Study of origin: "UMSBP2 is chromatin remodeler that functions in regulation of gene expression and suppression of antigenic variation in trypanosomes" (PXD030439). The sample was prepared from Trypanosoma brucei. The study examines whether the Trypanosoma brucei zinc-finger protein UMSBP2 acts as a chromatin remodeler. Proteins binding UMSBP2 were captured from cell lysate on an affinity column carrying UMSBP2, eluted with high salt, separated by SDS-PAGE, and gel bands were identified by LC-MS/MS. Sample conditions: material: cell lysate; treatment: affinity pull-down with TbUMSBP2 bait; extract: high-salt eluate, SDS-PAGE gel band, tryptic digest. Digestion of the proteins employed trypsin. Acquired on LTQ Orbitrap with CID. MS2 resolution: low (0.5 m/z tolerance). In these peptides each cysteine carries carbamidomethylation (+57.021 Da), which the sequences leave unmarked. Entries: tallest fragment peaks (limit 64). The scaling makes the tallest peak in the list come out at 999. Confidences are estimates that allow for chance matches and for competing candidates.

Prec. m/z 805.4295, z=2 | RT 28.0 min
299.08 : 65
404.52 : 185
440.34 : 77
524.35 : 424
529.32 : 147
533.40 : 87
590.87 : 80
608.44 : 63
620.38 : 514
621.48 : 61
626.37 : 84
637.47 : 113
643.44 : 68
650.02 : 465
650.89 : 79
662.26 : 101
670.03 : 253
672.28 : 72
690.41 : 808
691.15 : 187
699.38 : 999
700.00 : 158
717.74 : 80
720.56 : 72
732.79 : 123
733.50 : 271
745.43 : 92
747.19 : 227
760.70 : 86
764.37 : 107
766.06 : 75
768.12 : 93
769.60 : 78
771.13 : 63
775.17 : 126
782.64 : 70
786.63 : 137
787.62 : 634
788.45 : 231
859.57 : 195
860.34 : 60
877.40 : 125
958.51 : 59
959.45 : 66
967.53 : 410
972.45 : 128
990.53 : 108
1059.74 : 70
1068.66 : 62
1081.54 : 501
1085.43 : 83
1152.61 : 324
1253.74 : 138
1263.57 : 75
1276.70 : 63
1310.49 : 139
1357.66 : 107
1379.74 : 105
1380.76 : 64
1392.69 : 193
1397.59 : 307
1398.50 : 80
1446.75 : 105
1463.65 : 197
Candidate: VISGTANYALSESVAK
Confidence: high
Cleavages seen: 11 of 15; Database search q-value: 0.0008; Source protein: ribose-phosphate diphosphokinase (Tb11.02.0530, Q386K8); Position in protein: 124-139; Organism: Trypanosoma brucei; Stretches of unproven order: V1-I2, Y8-A9, E12-V14
Peak assignments:
299.08  y3-H2O
440.34  b5-H2O
529.32  b6
533.40  y5
620.38  y6
621.48  y6 M+1
626.37  b7-NH3
643.44  b7
690.41  y14-H2O 2+
699.38  y14 2+
733.50  y7
859.57  b9-H2O
877.40  b9
967.53  y9
972.45  b10-H2O
990.53  b10
1059.74  b11-H2O
1081.54  y10
1152.61  y11
1253.74  y12
1276.70  b13-NH3
1310.49  y13
1379.74  y14-H2O
1392.69  b14
1397.59  y14
1398.50  y14 M+1
1446.75  b15-NH3
1463.65  b15